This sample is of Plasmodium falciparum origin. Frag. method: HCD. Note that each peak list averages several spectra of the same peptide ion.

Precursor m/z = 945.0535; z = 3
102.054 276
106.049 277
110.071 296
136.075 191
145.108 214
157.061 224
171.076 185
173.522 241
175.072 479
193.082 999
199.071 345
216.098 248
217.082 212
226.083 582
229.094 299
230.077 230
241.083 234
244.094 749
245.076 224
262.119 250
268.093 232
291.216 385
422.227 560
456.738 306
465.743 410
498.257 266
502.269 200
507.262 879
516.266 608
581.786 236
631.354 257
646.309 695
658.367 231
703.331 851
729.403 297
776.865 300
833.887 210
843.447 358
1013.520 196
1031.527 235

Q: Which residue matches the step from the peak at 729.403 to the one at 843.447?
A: For a gap of 114.044, the match is asparagine (N), with residue mass 114.043.

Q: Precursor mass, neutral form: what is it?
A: By the relation M = (m/z − 1.00728) × 3, M is 2832.139 Da.

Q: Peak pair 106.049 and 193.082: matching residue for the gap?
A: The observed gap, 87.033, agrees with the residue mass of serine (S), 87.032.

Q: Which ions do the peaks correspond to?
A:
y1+ +S	106.049
y2+ +S	193.082
b4+	658.367
b5+ +A	729.403
b6+ +N	843.447
b6++	422.227
b7++ +S	465.743
b8+ +T	1031.527
b8++	516.266
b9++ +M	581.786
b10++ +E	646.309
b11++ +N	703.331
b12++ +F	776.865
b13++ +N	833.887
y2-H2O+	175.072
b7-H2O++	456.738
b8-H2O+	1013.520
b8-H2O++	507.262
int ES-H2O	199.071
int EN-CO	216.098
int ES	217.082
int EN-H2O	226.083
int ND	230.077
int EN	244.094
int DE	245.076
int NF	262.119
immonium E	102.054
intact tag	145.108

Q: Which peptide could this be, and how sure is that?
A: (+144.10)-DRELANSTMENFNENDDENEESS
Posterior probability: 0.99
Close rivals: -

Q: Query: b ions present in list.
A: b4, b5, b6, b7, b8, b9, b10, b11, b12 and b13.

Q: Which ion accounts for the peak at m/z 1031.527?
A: mz=1031.527; ion=b8+; description=the first 8 residues (DRELANST), charge 1+

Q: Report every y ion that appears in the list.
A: y1 and y2.